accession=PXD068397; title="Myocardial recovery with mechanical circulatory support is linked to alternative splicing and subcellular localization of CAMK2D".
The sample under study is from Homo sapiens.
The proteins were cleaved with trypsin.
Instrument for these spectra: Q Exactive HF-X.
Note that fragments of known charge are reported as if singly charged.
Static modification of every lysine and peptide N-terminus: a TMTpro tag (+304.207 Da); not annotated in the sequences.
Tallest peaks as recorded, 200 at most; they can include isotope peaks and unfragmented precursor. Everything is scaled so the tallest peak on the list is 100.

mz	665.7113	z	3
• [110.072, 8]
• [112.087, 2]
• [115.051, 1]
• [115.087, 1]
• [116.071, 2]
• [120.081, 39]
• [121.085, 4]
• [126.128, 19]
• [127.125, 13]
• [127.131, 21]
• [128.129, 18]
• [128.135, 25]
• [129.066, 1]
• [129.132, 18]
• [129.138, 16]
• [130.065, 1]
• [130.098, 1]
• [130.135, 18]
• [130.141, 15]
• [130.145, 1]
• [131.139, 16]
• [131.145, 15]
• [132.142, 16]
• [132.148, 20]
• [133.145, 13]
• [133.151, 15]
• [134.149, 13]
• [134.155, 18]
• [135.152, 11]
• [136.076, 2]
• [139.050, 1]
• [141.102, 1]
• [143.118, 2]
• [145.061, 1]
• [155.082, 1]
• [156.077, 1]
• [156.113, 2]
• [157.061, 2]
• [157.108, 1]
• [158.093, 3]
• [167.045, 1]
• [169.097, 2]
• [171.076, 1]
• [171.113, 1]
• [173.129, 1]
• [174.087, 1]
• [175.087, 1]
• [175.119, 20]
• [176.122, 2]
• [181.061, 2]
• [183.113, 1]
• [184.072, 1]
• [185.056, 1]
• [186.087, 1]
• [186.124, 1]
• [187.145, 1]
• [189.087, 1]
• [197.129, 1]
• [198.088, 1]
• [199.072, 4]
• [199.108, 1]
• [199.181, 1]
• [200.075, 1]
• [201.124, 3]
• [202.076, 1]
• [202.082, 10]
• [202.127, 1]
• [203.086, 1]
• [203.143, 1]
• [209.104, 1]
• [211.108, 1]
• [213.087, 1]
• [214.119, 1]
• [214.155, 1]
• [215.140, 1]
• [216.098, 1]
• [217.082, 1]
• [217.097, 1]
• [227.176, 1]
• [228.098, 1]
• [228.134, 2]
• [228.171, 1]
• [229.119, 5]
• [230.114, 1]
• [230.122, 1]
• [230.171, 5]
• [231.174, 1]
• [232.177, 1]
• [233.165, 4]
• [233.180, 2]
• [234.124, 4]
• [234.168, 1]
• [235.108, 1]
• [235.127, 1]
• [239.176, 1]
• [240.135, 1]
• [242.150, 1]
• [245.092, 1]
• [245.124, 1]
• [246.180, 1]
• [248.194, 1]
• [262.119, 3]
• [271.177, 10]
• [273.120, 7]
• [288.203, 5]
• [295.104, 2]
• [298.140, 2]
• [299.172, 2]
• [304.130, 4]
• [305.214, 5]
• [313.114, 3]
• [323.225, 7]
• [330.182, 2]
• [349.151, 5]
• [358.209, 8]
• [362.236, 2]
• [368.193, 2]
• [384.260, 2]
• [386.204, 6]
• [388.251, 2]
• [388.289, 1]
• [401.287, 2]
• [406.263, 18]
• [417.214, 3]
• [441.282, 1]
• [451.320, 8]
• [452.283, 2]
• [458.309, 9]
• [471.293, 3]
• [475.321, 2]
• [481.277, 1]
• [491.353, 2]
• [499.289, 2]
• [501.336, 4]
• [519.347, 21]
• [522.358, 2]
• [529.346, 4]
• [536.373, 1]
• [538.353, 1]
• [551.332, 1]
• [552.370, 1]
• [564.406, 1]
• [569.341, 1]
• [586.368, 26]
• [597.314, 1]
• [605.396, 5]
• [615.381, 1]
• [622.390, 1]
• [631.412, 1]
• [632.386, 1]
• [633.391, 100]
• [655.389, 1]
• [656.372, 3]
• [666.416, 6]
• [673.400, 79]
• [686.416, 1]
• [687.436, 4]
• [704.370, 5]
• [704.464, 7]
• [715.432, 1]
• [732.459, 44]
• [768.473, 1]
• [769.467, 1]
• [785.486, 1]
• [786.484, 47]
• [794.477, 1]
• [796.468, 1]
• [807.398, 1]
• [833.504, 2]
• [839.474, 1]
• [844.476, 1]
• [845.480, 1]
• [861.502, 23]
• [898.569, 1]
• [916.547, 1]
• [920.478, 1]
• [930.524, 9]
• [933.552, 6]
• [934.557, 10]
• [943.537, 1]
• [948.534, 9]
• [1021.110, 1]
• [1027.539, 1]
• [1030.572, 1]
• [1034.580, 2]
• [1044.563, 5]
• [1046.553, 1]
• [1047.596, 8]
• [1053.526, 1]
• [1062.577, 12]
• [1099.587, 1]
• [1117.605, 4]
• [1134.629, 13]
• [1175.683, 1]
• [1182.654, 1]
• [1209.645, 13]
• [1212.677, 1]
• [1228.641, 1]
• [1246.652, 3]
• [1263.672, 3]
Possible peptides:
#1 TLNVESNFISGAGILR | 99%
Modifications: only the fixed ones | Intensity explained: 85% | Cleavages seen: 15 of 15 | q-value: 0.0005 | Taxon: Homo sapiens | Neutral mass: 1994.112 Da
Fragment assignments: y1 at 175.119, y2 at 288.203, y3 at 401.287, y4 at 458.309, y5 at 529.346, y6 at 586.368, y7 at 673.400, y8 at 786.484, y9 at 933.552, y10 at 1047.596, y11 at 1134.629, y12 at 1263.672, b1 at 406.263, b2 at 519.347, b3 at 633.391, b4 at 732.459, b5 at 861.502, b6 at 948.534, b7 at 1062.577, b8 at 1209.645, y1-H2O at 157.108, y1-NH3 at 158.093, y2-NH3 at 271.177, y3-NH3 at 384.260, y4-NH3 at 441.282, y6-NH3 at 569.341, y7-H2O at 655.389, y7-NH3 at 656.372, y8-H2O at 768.473, y10-NH3 at 1030.572, y11-NH3 at 1117.605, y12-NH3 at 1246.652, b2-H2O at 501.336, b3-H2O at 615.381, b4-NH3 at 715.432, b5-NH3 at 844.476, b6-H2O at 930.524, b7-H2O at 1044.563, a2 at 491.353, a3 at 605.396, a4 at 704.464, a5 at 833.504, a7 at 1034.580, internal GA at 129.066, internal GI-CO at 143.118, internal SG at 145.061, internal GI at 171.113, internal IS-CO at 173.129, internal SN-CO at 174.087, internal IS-H2O at 183.113, internal SN-H2O at 184.072, internal GAG at 186.087, internal NV-CO at 186.124, internal ES-CO at 189.087, internal SGA-H2O at 198.088, internal ES-H2O at 199.072, internal IL-CO at 199.181, internal IS at 201.124, internal SN at 202.082, internal VE-H2O at 211.108, internal NV at 214.119, internal SGA at 216.098, internal ES at 217.082, internal IL at 227.176, internal LN at 228.134, internal VE at 229.119, internal NF-CO at 234.124, internal AGI at 242.150, internal NF at 262.119, internal SGAG at 273.120, internal GAGI at 299.172, internal SNF at 349.151, imm. R-NH3 at 112.087, imm. F at 120.081, tag ion at 305.214, reporter at 126.128, reporter at 127.125, reporter at 127.131, reporter at 128.129, reporter at 128.135, reporter at 129.132, reporter at 129.138, reporter at 130.135, reporter at 130.141, reporter at 130.145, reporter at 131.139, reporter at 131.145, reporter at 132.142, reporter at 132.148, reporter at 133.145, reporter at 133.151, reporter at 134.149, reporter at 134.155, reporter at 135.152, imm. F isotope at 121.085, y1 isotope at 176.122, internal ES-H2O isotope at 200.075, internal IS isotope at 202.127, internal SN isotope at 203.086, internal VE isotope at 230.122, internal NF-CO isotope at 235.127